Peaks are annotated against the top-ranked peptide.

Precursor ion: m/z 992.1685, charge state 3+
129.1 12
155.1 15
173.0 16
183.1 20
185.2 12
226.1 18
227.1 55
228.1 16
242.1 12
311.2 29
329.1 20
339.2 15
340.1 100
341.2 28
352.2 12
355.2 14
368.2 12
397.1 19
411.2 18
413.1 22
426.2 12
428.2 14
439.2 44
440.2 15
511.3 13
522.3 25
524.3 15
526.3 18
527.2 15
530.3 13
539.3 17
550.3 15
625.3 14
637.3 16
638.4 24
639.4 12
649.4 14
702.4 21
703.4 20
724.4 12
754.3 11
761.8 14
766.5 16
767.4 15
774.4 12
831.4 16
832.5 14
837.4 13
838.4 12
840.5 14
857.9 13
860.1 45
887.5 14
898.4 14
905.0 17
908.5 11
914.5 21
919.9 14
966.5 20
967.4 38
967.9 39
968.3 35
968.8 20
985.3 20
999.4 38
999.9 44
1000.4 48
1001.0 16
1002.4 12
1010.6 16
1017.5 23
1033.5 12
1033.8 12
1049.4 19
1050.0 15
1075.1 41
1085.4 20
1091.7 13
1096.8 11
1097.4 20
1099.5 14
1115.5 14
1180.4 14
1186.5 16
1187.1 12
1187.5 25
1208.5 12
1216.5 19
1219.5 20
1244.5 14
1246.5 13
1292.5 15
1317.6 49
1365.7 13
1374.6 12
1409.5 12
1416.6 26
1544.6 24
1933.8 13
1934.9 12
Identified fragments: 702.4: y6, 831.4: y7, 1097.4: y9, 1244.5: y10, 999.9: y17++, 1049.4: y18++, 329.1: b3, 426.2: b4, 539.3: b5, 183.1: b2-H2O, 311.2: b3-H2O, 522.3: b5-NH3, 173.0: a2 or y3++
Interpretation: LSQPLPEIVPAEDIVEM(ox)HEEPLM(ox)AVR
Confidence: 0.90
Elemental formula: C130H212N32O43S2
Calculated monoisotopic mass: 2973.4827 Da
Share of listed intensity explained: 14%
Cleavages seen: 9 of 25
Residues whose order the peaks leave open: L1-Q3, P6-I8, P10-E16, H18-E19, P21-R26

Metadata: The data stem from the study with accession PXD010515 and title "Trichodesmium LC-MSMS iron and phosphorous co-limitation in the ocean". The specimen is from Trichodesmium erythraeum IMS101. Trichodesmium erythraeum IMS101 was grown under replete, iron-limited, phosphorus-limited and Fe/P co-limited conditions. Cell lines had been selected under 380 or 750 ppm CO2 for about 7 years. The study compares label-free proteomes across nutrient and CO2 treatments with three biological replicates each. Sample conditions: strain: IMS101. The digesting enzyme was trypsin. Spectra from Orbitrap Fusion. MS2 resolution: low (0.5 m/z tolerance).